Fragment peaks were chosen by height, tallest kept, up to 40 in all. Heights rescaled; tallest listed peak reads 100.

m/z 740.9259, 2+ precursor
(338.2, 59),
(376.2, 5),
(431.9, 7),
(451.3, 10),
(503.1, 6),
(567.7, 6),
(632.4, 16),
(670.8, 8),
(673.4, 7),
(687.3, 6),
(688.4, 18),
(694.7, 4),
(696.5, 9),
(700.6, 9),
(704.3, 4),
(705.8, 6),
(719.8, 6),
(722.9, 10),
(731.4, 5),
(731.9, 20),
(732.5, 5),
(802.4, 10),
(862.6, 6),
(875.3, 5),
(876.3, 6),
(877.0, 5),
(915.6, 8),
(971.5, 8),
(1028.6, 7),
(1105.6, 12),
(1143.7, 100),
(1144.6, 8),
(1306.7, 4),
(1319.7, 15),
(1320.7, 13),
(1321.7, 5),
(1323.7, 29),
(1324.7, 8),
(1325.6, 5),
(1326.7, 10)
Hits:
  [TMTpro]-AGAQVALLDYR	99%
PTMs: a TMTpro tag on the N-terminus | Molecular formula: C60[13C]7H110N16[15N]2O19 | Calculated mass: 1479.8370 Da | Mass error: +0.2 ppm | Share of listed intensity explained: 52% | Bonds covered: 8 of 10 | Species: Streptomyces formicae | Observed mass: 1479.837 Da | Residues the ladder does not order: G2-Q4
Marked peaks:
y2 338.2
b1 376.2
b4 632.4
b5 731.4
p-H2O 2+ 731.9
b6 802.4
b7 915.6
b8 1028.6
y10 1105.6
b9 1143.7
b9 iso1 1144.6
b10 1306.7

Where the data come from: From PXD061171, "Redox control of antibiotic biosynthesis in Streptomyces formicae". Sample: Streptomyces formicae. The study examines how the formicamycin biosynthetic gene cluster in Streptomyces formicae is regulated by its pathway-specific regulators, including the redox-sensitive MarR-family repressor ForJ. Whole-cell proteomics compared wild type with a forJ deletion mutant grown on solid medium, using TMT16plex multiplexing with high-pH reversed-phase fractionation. Digestion protease: trypsin. Instrument used: Orbitrap Eclipse. Fragmentation used: CID. Fragment tolerance: 0.5 m/z.